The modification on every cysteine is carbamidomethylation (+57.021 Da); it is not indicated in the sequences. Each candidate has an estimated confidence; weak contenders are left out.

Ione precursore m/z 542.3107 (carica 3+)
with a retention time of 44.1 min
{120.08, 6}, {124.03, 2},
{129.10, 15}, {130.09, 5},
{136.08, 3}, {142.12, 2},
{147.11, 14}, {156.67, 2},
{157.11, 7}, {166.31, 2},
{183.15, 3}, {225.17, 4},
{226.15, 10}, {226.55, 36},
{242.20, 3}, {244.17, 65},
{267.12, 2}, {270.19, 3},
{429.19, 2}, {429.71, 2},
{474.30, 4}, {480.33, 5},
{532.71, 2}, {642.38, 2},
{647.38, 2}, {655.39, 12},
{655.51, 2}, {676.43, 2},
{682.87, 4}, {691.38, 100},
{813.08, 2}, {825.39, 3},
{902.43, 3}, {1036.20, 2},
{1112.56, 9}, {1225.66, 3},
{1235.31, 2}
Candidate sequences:
1. RIPIPVRDFTADPK (highly likely)
Molecular formula: C74H121N21O20 | Theoretical neutral mass: 1623.9097 Da | Mass error: +0.4 ppm | Matched intensity: 67% | Protein match: Eukaryotic translation initiation factor 2 subunit gamma (FOMPIDRAFT_1148110, S8FKM2) | Residues: 250-263 | Observed mass: 1623.910 Da | Order not shown by the fragments: R1-I2, P3-I4, P5-D8, F9-D12
Peak identities: imm(F) 120.08 | y1-H2O 129.10 | y1-NH3 130.09 | y1 147.11 | y2-H2O 226.15 | a2 242.20 | y2 244.17 | b2 270.19 | b8 2+ 474.30 | b4 480.33 | b12-NH3 2+ 682.87 | b12 2+ 691.38

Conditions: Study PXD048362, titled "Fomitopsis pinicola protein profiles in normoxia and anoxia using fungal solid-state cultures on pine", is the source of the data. The sample analysed here came from Fomitopsis pinicola. The digestion used trypsin. The data come from Orbitrap Exploris 480.